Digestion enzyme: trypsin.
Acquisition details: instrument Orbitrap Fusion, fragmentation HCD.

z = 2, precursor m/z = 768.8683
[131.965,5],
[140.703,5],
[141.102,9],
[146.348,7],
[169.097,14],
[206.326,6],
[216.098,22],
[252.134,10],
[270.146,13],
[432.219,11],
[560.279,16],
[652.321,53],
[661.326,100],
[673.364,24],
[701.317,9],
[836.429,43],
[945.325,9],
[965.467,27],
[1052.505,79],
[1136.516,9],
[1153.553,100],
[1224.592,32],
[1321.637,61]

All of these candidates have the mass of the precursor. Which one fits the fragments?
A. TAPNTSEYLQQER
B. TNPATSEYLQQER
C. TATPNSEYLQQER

TNPATSEYLQQER (B). The b and y ions that match come to 9 for A, 12 for B and 7 for C.

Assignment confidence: 99%
Peaks accounted for:
PA-CO internal 141.102
PA internal 169.097
b2 216.098
PAT-H2O internal 252.134
PAT internal 270.146
y3 432.219
y4 560.279
y11-H2O^2+ 652.321
y11^2+ 661.326
y5 673.364
b7 701.317
y6 836.429
y7 965.467
y8 1052.505
y9-NH3 1136.516
y9 1153.553
y10 1224.592
y11 1321.637